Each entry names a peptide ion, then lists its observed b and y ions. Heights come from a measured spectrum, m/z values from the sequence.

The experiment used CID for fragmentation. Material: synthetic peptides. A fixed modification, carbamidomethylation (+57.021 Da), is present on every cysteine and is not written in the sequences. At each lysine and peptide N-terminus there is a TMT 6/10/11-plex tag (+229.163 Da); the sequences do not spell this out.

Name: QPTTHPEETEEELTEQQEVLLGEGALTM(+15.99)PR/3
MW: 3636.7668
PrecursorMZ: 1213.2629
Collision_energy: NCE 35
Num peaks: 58
358.229 20 b1
419.207 60 y3
510.769 10 b7++
520.255 60 y4
625.814 10 b9++
633.339 80 y5
657.377 10 b4
690.336 20 b10++
701.374 10 y13++
704.376 30 y6
754.857 40 b11++
761.397 140 y7
794.436 90 b5
819.378 110 b12++
829.433 20 y15++
875.920 110 b13++
890.440 80 y8
891.489 30 b6
893.954 20 y16++
926.444 70 b14++
947.461 490 y9
990.965 80 b15++
1020.531 20 b7
1054.995 100 b16++
1060.546 210 y10
1119.024 200 b17++
1130.062 10 y20++
1149.574 80 b8
1173.630 220 y11
1183.545 290 b18++
1194.584 20 y21++
1233.079 310 b19++
1245.107 80 y22++
1272.698 90 y12
1289.622 649 b20++
1346.164 999 b21++
1374.150 60 y24++
1374.674 140 b22++
1379.664 30 b10
1401.741 70 y13
1422.676 30 y25++
1439.196 400 b23++
1467.706 70 b24++
1491.206 40 y26++
1503.225 330 b25++
1508.707 30 b11
1529.799 40 y14
1559.767 270 b26++
1592.254 20 y28++
1610.291 200 b27++
1637.749 30 b12
1640.780 30 y29++
1657.858 30 y15
1683.808 310 b28++
1732.335 10 b29++
1750.833 40 b13
1786.900 20 y16
1980.924 30 b15

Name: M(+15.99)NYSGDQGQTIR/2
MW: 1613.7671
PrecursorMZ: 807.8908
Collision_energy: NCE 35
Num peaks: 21
288.203 10 y2
377.206 20 b1
389.251 10 y3
491.249 20 b2
562.770 10 y10++
574.331 30 y5
654.312 50 b3
702.389 999 y6
741.344 30 b4
798.365 220 b5
817.416 10 y7
874.438 50 y8
913.392 629 b6
961.470 60 y9
1041.451 30 b7
1098.472 10 b8
1124.533 40 y10
1226.531 30 b9
1238.576 90 y11
1327.579 20 b10
1440.663 40 b11

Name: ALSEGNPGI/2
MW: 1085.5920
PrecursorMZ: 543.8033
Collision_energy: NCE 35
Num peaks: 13
286.176 669 y3
301.207 10 b1
400.219 30 y4
414.291 60 b2
457.241 30 y5
501.323 30 b3
586.283 20 y6
630.366 20 b4
673.315 40 y7
687.387 120 b5
786.399 20 y8
801.430 999 b6
955.505 30 b8